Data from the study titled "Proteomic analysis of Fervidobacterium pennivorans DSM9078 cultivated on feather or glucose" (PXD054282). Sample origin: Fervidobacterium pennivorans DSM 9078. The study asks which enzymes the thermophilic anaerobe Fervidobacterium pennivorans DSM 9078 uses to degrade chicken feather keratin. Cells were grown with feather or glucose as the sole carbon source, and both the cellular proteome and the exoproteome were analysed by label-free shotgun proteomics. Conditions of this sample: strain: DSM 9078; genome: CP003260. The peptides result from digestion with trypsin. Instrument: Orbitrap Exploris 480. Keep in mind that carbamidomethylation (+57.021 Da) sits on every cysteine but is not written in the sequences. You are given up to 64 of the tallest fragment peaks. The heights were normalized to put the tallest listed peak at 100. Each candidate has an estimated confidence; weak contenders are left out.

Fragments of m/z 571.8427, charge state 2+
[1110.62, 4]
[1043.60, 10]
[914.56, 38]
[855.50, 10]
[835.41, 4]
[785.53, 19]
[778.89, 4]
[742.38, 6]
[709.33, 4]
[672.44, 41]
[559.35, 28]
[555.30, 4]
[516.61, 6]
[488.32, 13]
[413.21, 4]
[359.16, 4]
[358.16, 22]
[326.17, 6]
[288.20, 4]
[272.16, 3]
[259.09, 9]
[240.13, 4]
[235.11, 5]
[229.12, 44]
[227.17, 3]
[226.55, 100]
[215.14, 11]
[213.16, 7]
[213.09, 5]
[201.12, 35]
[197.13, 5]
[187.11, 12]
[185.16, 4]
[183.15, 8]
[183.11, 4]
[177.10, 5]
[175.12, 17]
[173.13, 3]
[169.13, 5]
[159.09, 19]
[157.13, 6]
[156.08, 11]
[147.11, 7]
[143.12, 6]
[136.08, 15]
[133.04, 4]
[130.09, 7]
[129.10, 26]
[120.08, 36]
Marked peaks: y1 at 175.12, y2 at 288.20, y4 at 488.32, y5 at 559.35, y6 at 672.44, y7 at 785.53, y8 at 914.56, y9 at 1043.60, b2 at 229.12, b3 at 358.16, a2 at 201.12, internal VL-CO at 185.16, internal VL at 213.16, internal IL at 227.17, internal EE at 259.09
Proposed sequence: VEEILATVLR
Est. probability: 0.99
Mods: none | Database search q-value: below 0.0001 | From protein: Zn-dependent protease-like protein (Ferpe_1909, H9UEL5) | Protein's organism: Fervidobacterium pennivorans | Precursor neutral mass: 1141.671 Da | Order not fixed by the main ion series: T7-V8